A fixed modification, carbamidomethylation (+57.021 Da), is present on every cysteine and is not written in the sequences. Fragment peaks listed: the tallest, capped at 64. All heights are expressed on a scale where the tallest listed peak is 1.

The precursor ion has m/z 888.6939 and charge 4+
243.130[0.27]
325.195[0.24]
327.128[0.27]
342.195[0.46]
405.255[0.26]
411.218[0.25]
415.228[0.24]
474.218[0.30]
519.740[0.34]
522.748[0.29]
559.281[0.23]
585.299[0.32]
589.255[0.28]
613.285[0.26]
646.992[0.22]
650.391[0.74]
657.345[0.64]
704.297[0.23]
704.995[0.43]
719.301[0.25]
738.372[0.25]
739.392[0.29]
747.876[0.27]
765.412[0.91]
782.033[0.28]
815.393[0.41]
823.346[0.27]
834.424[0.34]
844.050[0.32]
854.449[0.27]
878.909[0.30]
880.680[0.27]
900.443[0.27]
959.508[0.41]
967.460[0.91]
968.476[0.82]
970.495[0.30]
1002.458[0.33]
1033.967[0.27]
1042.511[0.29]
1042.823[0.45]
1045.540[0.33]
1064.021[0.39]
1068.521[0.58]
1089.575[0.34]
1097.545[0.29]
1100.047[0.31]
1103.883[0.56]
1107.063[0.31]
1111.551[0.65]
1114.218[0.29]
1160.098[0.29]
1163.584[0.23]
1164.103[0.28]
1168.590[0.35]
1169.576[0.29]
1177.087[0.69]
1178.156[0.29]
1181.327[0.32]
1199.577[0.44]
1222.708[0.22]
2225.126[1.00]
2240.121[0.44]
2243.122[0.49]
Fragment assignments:
y6	650.391
y7	765.412
y9	967.460
y10	1068.521
y11	1199.577
y30³⁺	1103.883
b2	243.130
b6	657.345
b18²⁺	1042.511
b20	2240.121
b21²⁺	1177.087
y8-H2O	834.424
b4-H2O	411.218
b20-H2O²⁺	1111.551
b21-NH3²⁺	1168.590
Leading candidate: EIVSDLIDSCMKNLHNITGVLMTDSDFVSAVK
Est. probability: 90%
Monoisotopic mass: 3550.7357 Da | Measured neutral mass: 3550.746 Da

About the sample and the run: The sample analysed here came from Mus musculus. Sperm lysed in 8 M urea with protease inhibitors, sonicated, BCA-quantified, trypsin-digested, TMT-labelled; UPLC coupled to timsTOF Pro; MaxQuant search against UniProt mouse. Conditions of this sample: material: sperm from caudal epididymis; time: 8 weeks old; multiplexed genotypes: Tmem232 knockout and wild type. Digestion of the proteins employed trypsin. Acquisition instrument: timsTOF Pro. Charge deconvolution was applied to those fragments whose charge was readable.